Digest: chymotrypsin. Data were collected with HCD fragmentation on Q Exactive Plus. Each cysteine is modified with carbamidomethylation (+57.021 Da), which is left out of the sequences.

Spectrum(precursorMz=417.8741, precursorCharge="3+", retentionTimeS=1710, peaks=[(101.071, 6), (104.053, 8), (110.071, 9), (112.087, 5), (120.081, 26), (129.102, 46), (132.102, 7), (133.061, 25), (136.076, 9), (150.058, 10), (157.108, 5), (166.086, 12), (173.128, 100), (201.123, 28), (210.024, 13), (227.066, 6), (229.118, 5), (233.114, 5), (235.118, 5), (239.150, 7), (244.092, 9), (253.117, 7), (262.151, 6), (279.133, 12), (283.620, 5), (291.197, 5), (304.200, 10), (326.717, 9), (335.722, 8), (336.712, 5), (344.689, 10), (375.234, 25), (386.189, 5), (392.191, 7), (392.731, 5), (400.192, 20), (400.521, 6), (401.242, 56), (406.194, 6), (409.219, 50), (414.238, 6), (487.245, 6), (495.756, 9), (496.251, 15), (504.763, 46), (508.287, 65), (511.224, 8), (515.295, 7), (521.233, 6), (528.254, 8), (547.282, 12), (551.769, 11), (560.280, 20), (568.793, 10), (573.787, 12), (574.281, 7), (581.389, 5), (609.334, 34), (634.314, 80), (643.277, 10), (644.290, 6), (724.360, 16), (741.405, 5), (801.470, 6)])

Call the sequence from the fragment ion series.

The precursor's neutral mass is 1250.600 Da, given m/z 417.8741 and charge 3+.

y ions, from the C-terminus, starting at water plus a proton (19.018):
y1 166.086: +147.068 = F
y2 253.117: +87.031 = S
y3 409.219: +156.102 = R
y4 508.287: +99.068 = V
y5 609.334: +101.047 = T
y6 724.360: +115.026 = D
Gap from the last y ion to MH+: 527.25 = residues left unassigned

b ions read from the N-terminal end; the starting point is a proton (1.007):
b2 244.092: +243.085 = a gap that fits D + Q, or E + N, or G + W (order open)
b3 400.192: +156.100 = R
b4 528.254: +128.062 = Q
b5 643.277: +115.023 = D

Partial sequence: [243.085]RQDTVRSF.

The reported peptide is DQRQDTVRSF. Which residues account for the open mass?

DQ weighs 243.086, for the gap of 243.085.
Calculated mass 1250.600 Da; observed 1250.600 Da.

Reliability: 99%
Peak annotations:
y4 508.287
y3 409.219
y8++ 504.763
y5 609.334
immonium F 120.081
y9-NH3++ 560.280
b3 400.192
y6 724.360
y8-NH3++ 496.251
y1 166.086
b5 643.277
y9++ 568.793
y8-H2O++ 495.756
b2 244.092
b4-NH3 511.224
b4 528.254
y3-NH3 392.191
y2 253.117
b2-NH3 227.066
immonium Q 101.071
immonium R-NH3 112.087